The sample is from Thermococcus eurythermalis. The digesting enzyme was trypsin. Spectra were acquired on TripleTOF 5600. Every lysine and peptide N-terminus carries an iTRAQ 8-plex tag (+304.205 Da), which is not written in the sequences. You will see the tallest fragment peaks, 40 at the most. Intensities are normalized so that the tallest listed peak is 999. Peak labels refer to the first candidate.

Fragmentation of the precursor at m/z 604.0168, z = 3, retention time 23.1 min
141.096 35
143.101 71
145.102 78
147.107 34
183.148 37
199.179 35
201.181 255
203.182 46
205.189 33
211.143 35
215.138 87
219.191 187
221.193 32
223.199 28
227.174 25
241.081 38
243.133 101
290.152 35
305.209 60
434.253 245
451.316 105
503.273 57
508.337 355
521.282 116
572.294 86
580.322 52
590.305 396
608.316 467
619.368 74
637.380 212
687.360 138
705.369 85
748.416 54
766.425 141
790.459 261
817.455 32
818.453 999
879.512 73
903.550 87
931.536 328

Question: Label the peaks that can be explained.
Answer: 451.32 (y1); 508.34 (y2); 637.38 (y3); 766.43 (y4); 879.51 (y5); 434.25 (b1); 521.28 (b2); 608.32 (b3); 705.37 (b4); 818.45 (b5); 931.54 (b6); 619.37 (y3-H2O); 748.42 (y4-H2O); 503.27 (b2-H2O); 590.31 (b3-H2O); 687.36 (b4-H2O); 580.32 (a3); 790.46 (a5); 183.15 (PL-CO internal); 199.18 (LI-CO internal); 211.14 (PL internal); 215.14 (LE-CO internal); 227.17 (LI internal); 243.13 (LE internal); 305.21 (intact tag)

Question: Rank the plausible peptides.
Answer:
1) ESSPLILEEGK: firm, 99%

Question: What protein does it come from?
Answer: Membrane protein (TEU_06830, A0A097QUD2), residues 72 to 82.

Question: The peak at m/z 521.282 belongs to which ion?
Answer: The ion b2 gives the peak at m/z 521.282; it corresponds to the first 2 residues (ES), charge 1+.